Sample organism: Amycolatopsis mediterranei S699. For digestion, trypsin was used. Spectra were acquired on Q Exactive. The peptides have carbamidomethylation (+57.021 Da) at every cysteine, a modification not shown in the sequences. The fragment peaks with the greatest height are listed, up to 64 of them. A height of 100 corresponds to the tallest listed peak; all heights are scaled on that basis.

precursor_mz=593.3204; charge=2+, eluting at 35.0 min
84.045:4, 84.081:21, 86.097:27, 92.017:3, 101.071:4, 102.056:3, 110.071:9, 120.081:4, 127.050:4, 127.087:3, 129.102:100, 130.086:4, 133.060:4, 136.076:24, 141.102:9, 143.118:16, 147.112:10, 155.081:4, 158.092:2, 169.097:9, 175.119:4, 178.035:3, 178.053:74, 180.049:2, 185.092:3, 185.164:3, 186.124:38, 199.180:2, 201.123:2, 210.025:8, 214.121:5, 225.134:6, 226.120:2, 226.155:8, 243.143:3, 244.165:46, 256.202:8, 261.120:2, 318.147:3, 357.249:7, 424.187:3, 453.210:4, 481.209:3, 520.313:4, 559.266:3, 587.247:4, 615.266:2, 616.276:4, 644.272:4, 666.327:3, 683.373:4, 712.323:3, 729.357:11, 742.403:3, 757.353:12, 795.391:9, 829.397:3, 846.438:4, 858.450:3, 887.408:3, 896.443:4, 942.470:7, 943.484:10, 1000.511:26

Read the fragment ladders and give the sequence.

Given a precursor m/z of 593.3204 and a charge of 2+, the neutral mass equals 1184.626 Da.

y ions: C-terminus first, starting mass water plus a proton (19.018):
y1 147.112: +128.094 = K
y2 244.165: +97.053 = P
y3 357.249: +113.084 = L/I
y4 520.313: +163.064 = Y
y5 683.373: +163.060 = Y
y6 846.438: +163.065 = Y
y7 943.484: +97.046 = P
y8 1000.511: +57.027 = G
The last y ion falls 185.12 short of MH+, which corresponds to a mass that would fit G + K

For the b series, read from the N-terminus and start from a proton (1.007):
b2 186.124: +185.117 = a mass that would fit G + K
b3 243.143: +57.019 = G
b 666.327: +423.184 = residues left unassigned
b 829.397: +163.070 = Y
b 942.470: +113.073 = L/I
(MH+ - H2O) less the final b ion: 225.15 = a mass that would fit K + P

From these steps alone: {185.117}GPYYYLPK. Read L as L or I.

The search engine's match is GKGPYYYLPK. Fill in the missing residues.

- GK: calculated 185.116, observed 185.117
The peptide's calculated mass is 1184.623 Da.

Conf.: 0.99
Peak identities: 147.112: y(1); 244.165: y(2); 357.249: y(3); 520.313: y(4); 683.373: y(5); 846.438: y(6); 943.484: y(7); 1000.511: y(8); 186.124: b(2); 243.143: b(3); 666.327: b(6); 829.397: b(7); 942.470: b(8); 129.102: y(1)-H2O; 130.086: y(1)-NH3; 226.155: y(2)-H2O; 169.097: b(2)-NH3; 225.134: b(3)-H2O; 226.120: b(3)-NH3; 424.187: int. PYY; 481.209: int. GPYY; 587.247: int. PYYY; 84.081: imm(K-NH3); 86.097: imm(L/I); 136.076: imm(Y)